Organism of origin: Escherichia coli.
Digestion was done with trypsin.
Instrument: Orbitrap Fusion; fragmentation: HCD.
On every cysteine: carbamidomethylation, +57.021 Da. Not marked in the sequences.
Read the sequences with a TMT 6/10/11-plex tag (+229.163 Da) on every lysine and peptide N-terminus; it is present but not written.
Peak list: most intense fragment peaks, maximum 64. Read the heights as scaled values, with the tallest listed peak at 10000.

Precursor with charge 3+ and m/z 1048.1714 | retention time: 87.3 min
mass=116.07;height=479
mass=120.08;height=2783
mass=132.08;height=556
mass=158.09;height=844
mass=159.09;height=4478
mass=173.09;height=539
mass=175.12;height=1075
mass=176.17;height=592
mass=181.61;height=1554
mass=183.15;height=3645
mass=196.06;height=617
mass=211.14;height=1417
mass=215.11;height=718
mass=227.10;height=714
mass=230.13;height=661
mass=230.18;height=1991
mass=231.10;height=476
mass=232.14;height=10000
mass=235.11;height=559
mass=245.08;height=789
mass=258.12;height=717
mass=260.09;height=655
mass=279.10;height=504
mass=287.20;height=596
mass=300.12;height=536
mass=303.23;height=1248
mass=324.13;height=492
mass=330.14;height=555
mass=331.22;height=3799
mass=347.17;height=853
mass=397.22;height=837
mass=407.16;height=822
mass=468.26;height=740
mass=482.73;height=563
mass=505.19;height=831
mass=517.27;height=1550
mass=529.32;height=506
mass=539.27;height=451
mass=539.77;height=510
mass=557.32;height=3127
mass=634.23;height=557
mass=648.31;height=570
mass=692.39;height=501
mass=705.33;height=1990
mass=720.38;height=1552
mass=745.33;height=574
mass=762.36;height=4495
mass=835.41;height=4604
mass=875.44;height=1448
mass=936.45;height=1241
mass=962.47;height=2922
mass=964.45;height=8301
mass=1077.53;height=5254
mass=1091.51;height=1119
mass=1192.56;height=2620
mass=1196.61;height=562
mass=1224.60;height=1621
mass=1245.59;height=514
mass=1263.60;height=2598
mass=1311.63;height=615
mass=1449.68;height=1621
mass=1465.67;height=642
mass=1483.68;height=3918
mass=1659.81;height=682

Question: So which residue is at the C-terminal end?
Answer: It is arginine (R).

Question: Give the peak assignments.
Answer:
175.12 y1 +R
232.14 y2 +G
347.17 y3 +D
517.27 y5 +GL
648.31 y6 +M
705.33 y7 +G
762.36 y8 +G
875.44 y9 +I
962.47 y10 +S
1091.51 y11 +E
1192.56 y12 +T
1263.60 y13 +A
1449.68 y14 +W
1659.81 y16 +PI
720.38 b4
835.41 b5 +D
964.45 b6 +E
1077.53 b7 +L
1224.60 b8 +F
1311.63 b9 +S
1483.68 b11 +GD
158.09 y1-NH3
215.11 y2-NH3
330.14 y3-NH3
745.33 y8-NH3
1245.59 y13-H2O
1465.67 b11-H2O
936.45 a6
1196.61 a8
173.09 int AT
183.15 int PI-CO
211.14 int PI
227.10 int PE
230.13 int WA-CO
231.10 int TE
235.11 int FS
245.08 int DE
258.12 int WA
260.09 int SGD
279.10 int YD
397.22 int PIW
407.16 int FSGD
468.26 int PIWA
505.19 int PEYD
634.23 int PEYDE
120.08 F immonium
159.09 W immonium

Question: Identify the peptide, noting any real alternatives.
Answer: TPEYDELFSGDPIWATESIGGMGLDGR
Confidence in the match: 99%

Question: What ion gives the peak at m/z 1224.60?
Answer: The signal at m/z 1224.60 is annotated b8: the first 8 residues (TPEYDELF), charge 1+.